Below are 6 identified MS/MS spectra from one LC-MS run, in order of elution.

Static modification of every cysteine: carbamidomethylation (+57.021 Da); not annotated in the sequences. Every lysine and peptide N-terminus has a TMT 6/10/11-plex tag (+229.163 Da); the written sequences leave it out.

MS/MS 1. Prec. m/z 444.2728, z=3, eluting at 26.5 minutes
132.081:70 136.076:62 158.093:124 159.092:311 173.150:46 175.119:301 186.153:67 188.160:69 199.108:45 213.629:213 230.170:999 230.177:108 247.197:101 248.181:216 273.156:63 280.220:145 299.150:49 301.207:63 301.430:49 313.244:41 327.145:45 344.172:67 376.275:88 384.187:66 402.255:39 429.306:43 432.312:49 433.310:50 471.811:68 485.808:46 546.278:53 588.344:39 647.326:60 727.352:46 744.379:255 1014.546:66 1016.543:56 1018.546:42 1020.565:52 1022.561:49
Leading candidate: KPTGQWR
Match probability: 0.99
Other possibilities: none
Molecular formula: C55[13C]8H101N15[15N]2O14
Mass error: +3.2 ppm
Share of listed intensity explained: 53%
Peaks accounted for: 158.09: y_1-NH3; 159.09: immonium W; 175.12: y_1; 230.17: tag ion; 344.17: y_2-NH3; 384.19: internal PTGQ; 485.81: b_5^2; 546.28: y_4; 647.33: y_5; 727.35: y_6-NH3; 744.38: y_6

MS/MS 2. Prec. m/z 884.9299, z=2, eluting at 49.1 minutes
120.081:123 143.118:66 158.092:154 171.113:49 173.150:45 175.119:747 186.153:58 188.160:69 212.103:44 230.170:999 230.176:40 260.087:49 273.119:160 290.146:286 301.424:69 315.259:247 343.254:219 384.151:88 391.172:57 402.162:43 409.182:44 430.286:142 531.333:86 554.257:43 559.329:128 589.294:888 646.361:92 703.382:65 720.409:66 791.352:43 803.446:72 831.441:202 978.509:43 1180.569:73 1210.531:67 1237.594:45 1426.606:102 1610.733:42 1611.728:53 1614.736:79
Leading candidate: ISESGQFSDGLEDR
Match probability: 0.99
Other possibilities: none
Molecular formula: C71[13C]4H118N19[15N]O29
Mass error: -1.4 ppm
Share of listed intensity explained: 87%
Peaks accounted for: 120.08: immonium F; 143.12: internal GL-CO; 158.09: y_1-NH3; 171.11: internal GL; 175.12: y_1; 230.17: tag ion; 260.09: internal SDG; 273.12: y_2-NH3; 290.15: y_2; 315.26: a_1; 343.25: b_1; 402.16: y_3-NH3; 430.29: b_2; 531.33: a_3; 559.33: b_3; 589.29: y_5; 646.36: b_4; 703.38: b_5; 791.35: y_7; 803.45: a_6; 831.44: b_6; 978.51: b_7; 1180.57: b_9; 1210.53: y_11; 1237.59: b_10; 1426.61: y_13

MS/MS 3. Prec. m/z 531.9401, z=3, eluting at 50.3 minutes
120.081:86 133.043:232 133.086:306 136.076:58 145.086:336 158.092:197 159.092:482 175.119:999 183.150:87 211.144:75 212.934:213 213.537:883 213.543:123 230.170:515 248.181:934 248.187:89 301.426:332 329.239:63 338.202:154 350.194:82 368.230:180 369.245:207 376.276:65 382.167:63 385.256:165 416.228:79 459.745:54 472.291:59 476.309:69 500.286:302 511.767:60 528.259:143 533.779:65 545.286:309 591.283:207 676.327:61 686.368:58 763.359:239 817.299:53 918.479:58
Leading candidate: RMWQSMCPLR
Match probability: 0.99
Other possibilities: none
Molecular formula: C65[13C]4H113N20[15N]O16S3
Mass error: +2.7 ppm
Share of listed intensity explained: 47%
Peaks accounted for: 133.04: immonium C(cam); 158.09: y_1-NH3; 159.09: immonium W; 175.12: y_1; 230.17: tag ion; 368.23: y_3-NH3; 385.26: y_3; 416.23: b_4^2; 459.75: b_5^2; 500.29: b_2-NH3; 528.26: y_4-NH3; 545.29: y_4; 676.33: y_5; 686.37: b_3-NH3; 763.36: y_6; 918.48: b_5

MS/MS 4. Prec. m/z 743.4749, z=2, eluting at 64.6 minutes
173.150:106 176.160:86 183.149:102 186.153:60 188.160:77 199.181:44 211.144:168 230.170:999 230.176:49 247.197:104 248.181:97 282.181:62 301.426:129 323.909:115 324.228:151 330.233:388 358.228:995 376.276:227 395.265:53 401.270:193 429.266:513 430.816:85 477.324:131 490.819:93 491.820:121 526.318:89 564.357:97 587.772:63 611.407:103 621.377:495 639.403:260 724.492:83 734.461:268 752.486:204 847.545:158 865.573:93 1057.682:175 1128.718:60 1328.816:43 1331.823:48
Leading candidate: QAPLLIGSTK
Match probability: 0.99
Other possibilities: none
Molecular formula: C62[13C]8H122N14[15N]2O18
Mass error: +1.4 ppm
Share of listed intensity explained: 82%
Peaks accounted for: 183.15: internal PL-CO; 211.14: internal PL; 230.17: tag ion; 282.18: internal APL; 324.23: internal PLL; 330.23: a_1; 358.23: b_1; 376.28: y_1; 395.27: internal APLL; 401.27: a_2; 429.27: b_2; 477.32: y_2; 526.32: b_3; 564.36: y_3; 611.41: a_4; 621.38: y_4; 639.40: b_4; 724.49: a_5; 734.46: y_5; 752.49: b_5; 847.55: y_6; 865.57: b_6; 1057.68: y_8; 1128.72: y_9

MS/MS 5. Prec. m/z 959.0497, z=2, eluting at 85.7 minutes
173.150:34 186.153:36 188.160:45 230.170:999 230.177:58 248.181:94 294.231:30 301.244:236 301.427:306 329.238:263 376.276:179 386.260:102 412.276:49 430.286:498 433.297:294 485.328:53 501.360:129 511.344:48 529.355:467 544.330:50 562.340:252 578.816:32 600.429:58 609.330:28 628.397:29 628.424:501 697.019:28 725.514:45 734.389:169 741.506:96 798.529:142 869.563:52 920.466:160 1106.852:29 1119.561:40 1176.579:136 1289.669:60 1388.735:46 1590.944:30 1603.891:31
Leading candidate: VTVVLGAQWGDEGK
Match probability: 0.99
Other possibilities: none
Molecular formula: C81[13C]8H143N19[15N]2O25
Mass error: +3.9 ppm
Share of listed intensity explained: 83%
Peaks accounted for: 230.17: tag ion; 301.24: a_1; 329.24: b_1; 376.28: y_1; 412.28: b_2-H2O; 430.29: b_2; 433.30: y_2; 501.36: a_3; 511.34: b_3-H2O; 529.36: b_3; 544.33: y_3-H2O; 562.34: y_3; 600.43: a_4; 628.42: b_4; 734.39: y_5; 741.51: b_5; 798.53: b_6; 869.56: b_7; 920.47: y_6; 1119.56: y_8; 1176.58: y_9; 1289.67: y_10; 1388.74: y_11

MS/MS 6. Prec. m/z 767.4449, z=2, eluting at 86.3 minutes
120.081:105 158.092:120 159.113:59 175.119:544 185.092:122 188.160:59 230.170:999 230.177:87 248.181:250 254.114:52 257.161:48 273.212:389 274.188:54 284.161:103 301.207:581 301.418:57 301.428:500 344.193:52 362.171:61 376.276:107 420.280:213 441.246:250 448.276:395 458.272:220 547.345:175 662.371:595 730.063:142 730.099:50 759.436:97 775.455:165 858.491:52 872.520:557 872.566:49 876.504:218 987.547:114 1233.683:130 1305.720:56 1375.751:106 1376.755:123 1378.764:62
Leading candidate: AFVDLTLSPSVR
Match probability: 0.99
Other possibilities: none
Molecular formula: C67[13C]4H117N16[15N]O20
Mass error: -0.8 ppm
Share of listed intensity explained: 78%
Peaks accounted for: 120.08: immonium F; 158.09: y_1-NH3; 175.12: y_1; 185.09: internal SP; 230.17: tag ion; 257.16: y_2-NH3; 273.21: a_1; 274.19: y_2; 284.16: internal PSV; 301.21: b_1; 344.19: y_3-NH3; 362.17: internal FVD; 420.28: a_2; 441.25: y_4-NH3; 448.28: b_2; 458.27: y_4; 547.35: b_3; 662.37: b_4; 759.44: y_7; 775.46: b_5; 858.49: b_6-H2O; 872.52: y_8; 876.50: b_6; 987.55: y_9; 1233.68: y_11

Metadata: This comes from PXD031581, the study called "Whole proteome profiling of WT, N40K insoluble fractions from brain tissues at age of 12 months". Organism: Mus musculus. Sample details: run type: fraction series; material: hippocampus; time: 12 months of age; extract: RIPA-insoluble fraction (8 M urea, 2% SDS); tmt mix: wild type and N40K transgenic; fraction: 25. Protease: trypsin. Which instrument and fragmentation? Q Exactive HF and HCD.